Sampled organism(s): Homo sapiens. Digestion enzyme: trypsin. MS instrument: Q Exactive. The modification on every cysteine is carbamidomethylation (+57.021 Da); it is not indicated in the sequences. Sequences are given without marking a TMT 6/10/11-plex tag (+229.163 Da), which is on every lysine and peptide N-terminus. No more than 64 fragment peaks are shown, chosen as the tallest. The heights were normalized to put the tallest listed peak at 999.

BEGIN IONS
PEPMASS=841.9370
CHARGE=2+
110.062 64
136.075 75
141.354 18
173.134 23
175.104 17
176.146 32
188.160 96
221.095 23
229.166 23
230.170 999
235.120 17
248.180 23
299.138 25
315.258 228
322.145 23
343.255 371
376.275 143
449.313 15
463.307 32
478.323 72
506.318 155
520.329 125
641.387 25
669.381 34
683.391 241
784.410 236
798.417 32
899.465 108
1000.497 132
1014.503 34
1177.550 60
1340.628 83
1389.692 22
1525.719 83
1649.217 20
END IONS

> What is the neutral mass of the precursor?
1681.859 Da, calculated as (m/z − 1.00728) × 2.

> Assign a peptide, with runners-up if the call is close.
LYYDTDYGSK (99%)

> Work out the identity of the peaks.
136.075 [immonium Y]; 230.170 [tag ion]; 315.258 [a1]; 343.255 [b1]; 376.275 [y1]; 463.307 [y2]; 478.323 [a2]; 506.318 [b2]; 520.329 [y3]; 641.387 [a3]; 669.381 [b3]; 683.391 [y4]; 784.410 [b4]; 798.417 [y5]; 899.465 [y6]; 1000.497 [b6]; 1014.503 [y7]; 1177.550 [y8]; 1340.628 [y9]

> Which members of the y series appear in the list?
y1, y2, y3, y4, y5, y6, y7, y8 and y9.

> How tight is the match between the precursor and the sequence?
Calculated m/z 841.9375 implies an error of -0.6 ppm.